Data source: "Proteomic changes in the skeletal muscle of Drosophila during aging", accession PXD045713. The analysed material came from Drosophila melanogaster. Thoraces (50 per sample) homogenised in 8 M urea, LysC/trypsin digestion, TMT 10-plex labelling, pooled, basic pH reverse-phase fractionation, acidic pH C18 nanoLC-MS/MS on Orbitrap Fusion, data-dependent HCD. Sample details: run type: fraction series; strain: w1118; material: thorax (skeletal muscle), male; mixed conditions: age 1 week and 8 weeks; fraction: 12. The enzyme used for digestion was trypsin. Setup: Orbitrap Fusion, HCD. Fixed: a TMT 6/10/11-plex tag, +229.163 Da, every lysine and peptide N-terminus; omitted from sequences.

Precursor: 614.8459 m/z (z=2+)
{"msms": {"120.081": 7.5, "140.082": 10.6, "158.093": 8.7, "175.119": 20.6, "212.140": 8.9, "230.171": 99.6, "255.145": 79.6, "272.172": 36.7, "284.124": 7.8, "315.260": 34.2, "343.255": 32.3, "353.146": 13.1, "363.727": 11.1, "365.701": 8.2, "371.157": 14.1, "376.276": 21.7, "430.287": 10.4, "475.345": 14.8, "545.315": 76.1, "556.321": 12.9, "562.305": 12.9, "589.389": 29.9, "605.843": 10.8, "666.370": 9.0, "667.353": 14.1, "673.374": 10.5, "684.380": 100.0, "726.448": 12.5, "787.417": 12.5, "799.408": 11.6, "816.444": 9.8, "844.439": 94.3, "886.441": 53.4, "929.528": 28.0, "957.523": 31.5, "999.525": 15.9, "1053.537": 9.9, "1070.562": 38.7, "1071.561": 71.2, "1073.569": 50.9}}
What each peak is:
158.093 y1-NH3+
175.119 y1+
230.171 cleaved tag
255.145 y2-NH3+
272.172 y2+
315.260 a1+
343.255 b1+
430.287 b2+
545.315 b3+
556.321 y6+
605.843 p-H2O++
667.353 y7-NH3+
673.374 b4+
684.380 y7+
787.417 b6+
799.408 y8+
816.444 a7+
844.439 b7+
886.441 y9+
929.528 a8+
957.523 b8+
Candidates, best first:
  ISDQGGGIPR (confidence 0.99)
Modifications: only the fixed ones
Formula: C49[13C]4H90N15[15N]O17
Calculated mass: 1227.6774 Da
Precursor mass error: -0.2 ppm
Bond coverage: 8 of 9
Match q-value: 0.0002
Protein's organism: Drosophila melanogaster